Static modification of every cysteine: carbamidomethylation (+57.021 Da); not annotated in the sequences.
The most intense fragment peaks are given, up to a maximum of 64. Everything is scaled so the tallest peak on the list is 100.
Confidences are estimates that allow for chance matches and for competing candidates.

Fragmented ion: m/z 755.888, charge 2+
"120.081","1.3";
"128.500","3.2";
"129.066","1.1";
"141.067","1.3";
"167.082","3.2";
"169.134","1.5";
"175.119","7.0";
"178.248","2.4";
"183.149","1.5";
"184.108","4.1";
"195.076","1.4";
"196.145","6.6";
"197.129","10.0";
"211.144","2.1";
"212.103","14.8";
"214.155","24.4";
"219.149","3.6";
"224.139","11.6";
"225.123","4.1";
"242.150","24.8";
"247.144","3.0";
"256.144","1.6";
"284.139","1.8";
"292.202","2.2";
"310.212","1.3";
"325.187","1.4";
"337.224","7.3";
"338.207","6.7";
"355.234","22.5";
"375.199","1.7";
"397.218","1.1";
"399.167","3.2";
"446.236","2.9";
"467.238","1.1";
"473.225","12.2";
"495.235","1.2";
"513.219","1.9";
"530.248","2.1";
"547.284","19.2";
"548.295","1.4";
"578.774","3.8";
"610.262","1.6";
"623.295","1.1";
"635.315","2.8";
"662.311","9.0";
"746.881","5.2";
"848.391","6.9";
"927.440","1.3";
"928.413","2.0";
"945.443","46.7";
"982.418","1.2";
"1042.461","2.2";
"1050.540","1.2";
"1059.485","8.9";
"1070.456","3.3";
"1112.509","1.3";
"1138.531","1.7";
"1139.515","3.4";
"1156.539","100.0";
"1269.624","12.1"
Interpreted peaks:
y1 +R: 175.119
y3 +AE: 375.199
y4 +A: 446.236
y5 +T: 547.284
y6 +D: 662.311
y7 +W: 848.391
y8 +P: 945.443
y8 2+: 473.225
y9 +N: 1059.485
y9 2+: 530.248
y10 +P: 1156.539
y10 2+: 578.774
y11 +L: 1269.624
y11 2+: 635.315
b2 +QL: 242.150
b3 +L: 355.234
y8-H2O: 927.440
y8-NH3: 928.413
y9-NH3: 1042.461
y10-H2O: 1138.531
y10-NH3: 1139.515
b2-H2O: 224.139
b2-NH3: 225.123
b3-H2O: 337.224
b3-NH3: 338.207
a2: 214.155
prec-H2O 2+: 746.881
internal-LP-CO: 183.149
internal-PN-CO: 184.108
internal-LP: 211.144
internal-PN: 212.103
internal-PW-CO: 256.144
internal-PW: 284.139
internal-LPN: 325.187
internal-PWD: 399.167
internal-PNPW: 495.235
internal-PNPWD: 610.262
Sequence: QLLPNPWDTAAER
How sure: 0.99
Mods: none
Share of listed intensity explained: 87%
Neutral mass: 1509.761 Da
Residues the ladder does not order: Q1-L2, A11-E12

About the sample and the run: Species: Moorella thermoacetica ATCC 39073. Conditions of this sample: strain: ATCC 39073. Digested with trypsin. Instrument: Orbitrap Fusion Lumos; fragmentation: HCD.